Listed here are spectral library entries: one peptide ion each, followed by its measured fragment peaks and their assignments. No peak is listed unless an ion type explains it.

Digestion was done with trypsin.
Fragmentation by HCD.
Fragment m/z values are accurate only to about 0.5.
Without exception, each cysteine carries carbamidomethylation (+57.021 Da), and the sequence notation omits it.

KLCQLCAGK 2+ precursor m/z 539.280
> 129.03 100.0 [y1-H2O];
> 147.09 18.6 [y1];
> 186.10 8.9 [y2-H2O];
> 204.11 24.8 [y2];
> 218.09 11.4 [y4++];
> 242.10 11.0 [b2];
> 275.16 18.1 [y3];
> 402.12 36.2 [b3];
> 435.12 43.4 [y4];
> 548.25 25.3 [y5];
> 643.44 13.7 [b5];
> 676.26 13.8 [y6];
> 803.38 6.8 [b6];
> 836.24 39.8 [y7];
> 949.41 41.2 [y8];
> 950.33 10.7 [y8 isotope]
Confidence: 99%

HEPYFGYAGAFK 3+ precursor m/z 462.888
> 120.04 100.0 [F immonium];
> 129.07 14.2 [y1-H2O];
> 136.09 79.7 [Y immonium];
> 147.11 15.0 [y1];
> 239.08 10.4 [a2];
> 249.03 12.7 [b2-H2O];
> 267.04 42.9 [b2];
> 276.15 3.9 [y2-H2O];
> 294.16 19.1 [y2];
> 346.08 13.7 [b3-H2O];
> 365.15 4.7 [y3];
> 422.20 18.2 [y4];
> 423.29 2.9 [y4 isotope];
> 493.24 22.7 [y5];
> 494.10 2.6 [y5 isotope];
> 527.17 24.7 [b4];
> 528.08 5.3 [b4 isotope];
> 656.31 5.7 [y6];
> 713.33 13.7 [y7];
> 714.32 2.4 [y7 isotope];
> 731.28 8.4 [b6];
> 732.16 2.2 [b6 isotope]
Confidence: 99%

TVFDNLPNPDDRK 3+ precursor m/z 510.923
> 147.07 3.5 [y1];
> 173.11 100.0 [a2];
> 183.11 4.2 [b2-H2O];
> 201.09 17.0 [b2];
> 303.18 13.3 [y2];
> 315.77 4.2 [y5++];
> 418.23 20.1 [y3];
> 419.20 3.6 [y3 isotope];
> 445.15 3.6 [b4-H2O];
> 533.25 4.7 [y4];
> 577.22 2.6 [b5];
> 612.32 3.0 [y5-H2O];
> 613.23 3.2 [y5-NH3];
> 630.26 32.0 [y5];
> 631.25 4.9 [y5 isotope];
> 727.35 4.0 [y6-NH3];
> 744.29 8.6 [y6];
> 824.37 10.4 [y7-NH3];
> 825.29 3.5 [y7-NH3 isotope];
> 841.39 89.6 [y7];
> 842.37 33.1 [y7 isotope];
> 954.43 4.5 [y8];
> 1068.47 4.4 [y9]
Confidence: 99%